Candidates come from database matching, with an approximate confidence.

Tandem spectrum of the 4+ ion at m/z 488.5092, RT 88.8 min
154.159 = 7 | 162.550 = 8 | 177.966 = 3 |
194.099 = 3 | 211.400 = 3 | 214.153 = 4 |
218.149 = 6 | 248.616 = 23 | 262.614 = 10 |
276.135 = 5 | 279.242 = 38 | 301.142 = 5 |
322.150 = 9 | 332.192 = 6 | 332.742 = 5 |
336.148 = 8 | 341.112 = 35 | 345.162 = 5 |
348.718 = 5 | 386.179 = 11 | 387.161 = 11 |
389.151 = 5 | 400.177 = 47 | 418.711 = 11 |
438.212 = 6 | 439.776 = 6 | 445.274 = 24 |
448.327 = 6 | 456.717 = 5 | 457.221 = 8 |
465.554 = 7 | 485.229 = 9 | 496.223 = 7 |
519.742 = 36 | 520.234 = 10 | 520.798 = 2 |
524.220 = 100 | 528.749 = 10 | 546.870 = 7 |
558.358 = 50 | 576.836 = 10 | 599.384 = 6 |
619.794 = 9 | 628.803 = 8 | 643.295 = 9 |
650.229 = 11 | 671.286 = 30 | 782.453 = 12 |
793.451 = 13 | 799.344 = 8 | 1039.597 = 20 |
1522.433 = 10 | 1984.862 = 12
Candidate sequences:
- DRDHFQLGSLSHLLNAK - firm
Formula: C85H135N27O26
Calculated monoisotopic mass: 1950.0072 Da
Precursor mass error: +0.3 ppm
Share of listed intensity explained: 62%
Bonds covered: 13 of 16
Observed mass: 1950.008 Da
Order not shown by the fragments: D1-D3, A16-K17
Explained peaks:
154.159 = 7 [?] | 162.550 = 8 [?] | 177.966 = 3 [?] |
194.099 = 3 [?] | 211.400 = 3 [?] | 214.153 = 4 [?] |
218.149 = 6 [y2] | 248.616 = 23 [?] | 262.614 = 10 [b4^2+] |
276.135 = 5 [internal FQ] | 279.242 = 38 [?] | 301.142 = 5 [?] |
322.150 = 9 [?] | 332.192 = 6 [y3] | 332.742 = 5 [?] |
336.148 = 8 [b5^2+] | 341.112 = 35 [?] | 345.162 = 5 [?] |
348.718 = 5 [?] | 386.179 = 11 [?] | 387.161 = 11 [b3] |
389.151 = 5 [?] | 400.177 = 47 [b6^2+] | 418.711 = 11 [?] |
438.212 = 6 [?] | 439.776 = 6 [?] | 445.274 = 24 [y4] |
448.327 = 6 [?] | 456.717 = 5 [b7^2+] | 457.221 = 8 [?] |
465.554 = 7 [?] | 485.229 = 9 [b8^2+] | 496.223 = 7 [a4] |
519.742 = 36 [b9-H2O^2+] | 520.234 = 10 [b9-NH3^2+] | 520.798 = 2 [?] |
524.220 = 100 [b4] | 528.749 = 10 [b9^2+] | 546.870 = 7 [?] |
558.358 = 50 [y5] | 576.836 = 10 [y11^2+] | 599.384 = 6 [?] |
619.794 = 9 [b11-H2O^2+] | 628.803 = 8 [b11^2+] | 643.295 = 9 [a5] |
650.229 = 11 [?] | 671.286 = 30 [b5] | 782.453 = 12 [y7] |
793.451 = 13 [?] | 799.344 = 8 [b6] | 1039.597 = 20 [y10] |
1522.433 = 10 [?] | 1984.862 = 12 [?]

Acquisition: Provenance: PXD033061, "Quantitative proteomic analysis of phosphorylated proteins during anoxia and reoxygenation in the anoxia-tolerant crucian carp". The sample analysed here came from Carassius carassius. Experimental condition: material: brain; extract: phosphopeptides (TiO2 enrichment). For digestion, trypsin was used. The mass spectrometer used for acquisition was Q Exactive.